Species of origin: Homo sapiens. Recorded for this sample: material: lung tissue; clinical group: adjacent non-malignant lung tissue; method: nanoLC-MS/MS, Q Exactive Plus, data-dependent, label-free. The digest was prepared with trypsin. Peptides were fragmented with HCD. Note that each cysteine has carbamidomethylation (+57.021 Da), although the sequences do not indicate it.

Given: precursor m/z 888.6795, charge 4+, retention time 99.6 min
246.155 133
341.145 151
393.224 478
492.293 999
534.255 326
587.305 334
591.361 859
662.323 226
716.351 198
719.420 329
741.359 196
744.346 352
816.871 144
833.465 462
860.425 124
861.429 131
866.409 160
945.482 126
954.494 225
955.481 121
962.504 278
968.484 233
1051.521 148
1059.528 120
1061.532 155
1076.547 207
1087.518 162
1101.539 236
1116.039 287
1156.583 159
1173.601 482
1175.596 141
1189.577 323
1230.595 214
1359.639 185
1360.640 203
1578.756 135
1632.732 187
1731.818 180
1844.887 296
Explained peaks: y4 at 492.293, y5 at 591.361, y10 at 1173.601, y3 at 393.224, y7 at 833.465, b6 at 744.346, y10^2 at 587.305, y6 at 719.420, internal KEEF at 534.255, b20^2 at 1189.577, b16 at 1844.887, b19^2 at 1116.039, y8 at 962.504, b8 at 954.494, b10 at 1230.595, y9 at 1076.547, b11 iso1 at 1360.640, y12-18^2 at 716.351, b14 at 1632.732, b11 at 1359.639, b15 at 1731.818, b15^2 at 866.409, y10-17 at 1156.583, internal PNE at 341.145, b18^2 at 1051.521, b14^2 at 816.871, y13 at 1578.756, y2 at 246.155, y8-17 at 945.482, y9-17 at 1059.528
Sequences that fit:
* FSQMLHPIFEEASDVIKEEFPNENQVVFAR picked at isotope +1 90%
Molecular formula: C161H240N40O49S | Monoisotopic mass: 3549.7239 Da | Matched intensity: 83% | Bond coverage: 19 of 29 | Measured neutral mass: 3550.689 Da (M+1 peak) | Stretches of unproven order: F1-H6, P7-I8, F9-E10, A12-D14, A29-R30